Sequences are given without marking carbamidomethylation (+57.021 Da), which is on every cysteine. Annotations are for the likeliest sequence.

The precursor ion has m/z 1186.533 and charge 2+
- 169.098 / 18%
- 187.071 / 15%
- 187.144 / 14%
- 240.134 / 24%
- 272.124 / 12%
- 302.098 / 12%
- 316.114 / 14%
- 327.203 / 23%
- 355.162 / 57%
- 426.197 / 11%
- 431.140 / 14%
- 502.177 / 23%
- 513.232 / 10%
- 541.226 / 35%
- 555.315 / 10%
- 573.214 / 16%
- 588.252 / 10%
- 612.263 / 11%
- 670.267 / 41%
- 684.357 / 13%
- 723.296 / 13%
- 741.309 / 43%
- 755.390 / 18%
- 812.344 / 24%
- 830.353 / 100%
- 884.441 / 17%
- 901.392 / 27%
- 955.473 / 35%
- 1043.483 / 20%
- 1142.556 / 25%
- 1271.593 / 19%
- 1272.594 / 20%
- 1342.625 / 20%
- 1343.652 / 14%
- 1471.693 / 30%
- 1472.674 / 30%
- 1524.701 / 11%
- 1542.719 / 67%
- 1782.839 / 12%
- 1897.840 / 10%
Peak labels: 169.098 int. AP, 187.071 int. AD, 187.144 a2, 240.134 int. APA, 272.124 y3-H2O, 302.098 int. DGE, 316.114 int. GEE, 327.203 int. PTK, 355.162 int. PAAD, 431.140 int. DGEE, 541.226 int. PAADGE, 555.315 int. PTKEV, 573.214 y6-H2O, 588.252 b5, 684.357 int. PTKEVE, 812.344 y9-H2O, 830.353 y9, 901.392 y10, 1043.483 b9, 1142.556 b10, 1271.593 b11, 1272.594 b11 13C, 1342.625 b12, 1471.693 b13, 1524.701 b14-H2O, 1542.719 b14
Interpretation: TLDEEPTKEVEAEAPAADGEEAA, 90%
Modifications: none; Chemical formula: C98H154N24O44; Calculated mass: 2371.0551 Da; Explained intensity: 69%; Cleavages seen: 7 of 22; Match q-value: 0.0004; Protein match: Urea transporter (THAPSDRAFT_24250, B8C8U3); Location: 694-716

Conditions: Sample details: organism: Thalassiosira pseudonana; strain: CCMP1335; material: whole cells; treatment: cobalt added (no zinc); time: log phase; medium: EDTA-buffered trace metal seawater medium. Digestion was done with trypsin. Instrument: Q Exactive.